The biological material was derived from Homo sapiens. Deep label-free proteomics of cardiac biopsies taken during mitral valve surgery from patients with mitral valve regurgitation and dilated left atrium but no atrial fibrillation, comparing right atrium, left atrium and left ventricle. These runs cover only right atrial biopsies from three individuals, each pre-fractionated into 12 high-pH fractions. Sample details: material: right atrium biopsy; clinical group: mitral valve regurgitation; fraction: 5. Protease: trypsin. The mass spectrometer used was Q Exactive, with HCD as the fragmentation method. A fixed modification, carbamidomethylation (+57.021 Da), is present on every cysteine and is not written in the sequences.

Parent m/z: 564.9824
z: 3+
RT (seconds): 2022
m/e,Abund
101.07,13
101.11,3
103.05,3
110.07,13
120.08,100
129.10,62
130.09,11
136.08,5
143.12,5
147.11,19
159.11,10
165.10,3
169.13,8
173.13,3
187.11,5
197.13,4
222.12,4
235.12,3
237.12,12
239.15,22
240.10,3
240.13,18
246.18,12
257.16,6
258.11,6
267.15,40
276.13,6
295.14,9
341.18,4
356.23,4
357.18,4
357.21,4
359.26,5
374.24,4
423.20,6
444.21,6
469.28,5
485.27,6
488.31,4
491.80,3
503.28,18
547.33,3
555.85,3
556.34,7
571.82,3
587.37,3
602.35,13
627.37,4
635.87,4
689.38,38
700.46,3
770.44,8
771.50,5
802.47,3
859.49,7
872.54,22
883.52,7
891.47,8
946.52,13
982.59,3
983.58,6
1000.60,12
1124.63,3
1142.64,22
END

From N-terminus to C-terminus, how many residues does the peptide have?
Residues: 15.

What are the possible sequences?
FFQKPVSGLSVEQVK
Certainty: 99%
Runners-up: none

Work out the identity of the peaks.
147.11 = y1 +K; 246.18 = y2 +V; 374.24 = y3 +Q; 503.28 = y4 +E; 602.35 = y5 +V; 689.38 = y6 +S; 802.47 = y7 +L; 859.49 = y8 +G; 946.52 = y9 +S; 1142.64 = y11 +PV; 571.82 = y11 2+; 635.87 = y12 2+ +K; 295.14 = b2 +FF; 423.20 = b3 +Q; 891.47 = b8; 129.10 = y1-H2O; 130.09 = y1-NH3; 356.23 = y3-H2O; 357.21 = y3-NH3; 485.27 = y4-H2O; 1124.63 = y11-H2O; 267.15 = a2; 159.11 = VS-CO internal; 169.13 = PV-CO internal; 187.11 = VS internal; 197.13 = PV internal; 240.10 = EQ-H2O internal; 257.16 = QK internal; 258.11 = EQ internal; 276.13 = FQ internal; 341.18 = PVSG internal; 357.18 = VEQ internal; 444.21 = SVEQ internal; 101.07 = imm(Q); 101.11 = imm(K); 120.08 = imm(F)

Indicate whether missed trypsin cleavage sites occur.
Count: 0.

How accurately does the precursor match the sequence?
The calculated m/z comes out at 564.9822, for an error of +0.4 ppm.

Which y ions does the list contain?
y1, y2, y3, y4, y5, y6, y7, y8, y9, y11 and y12.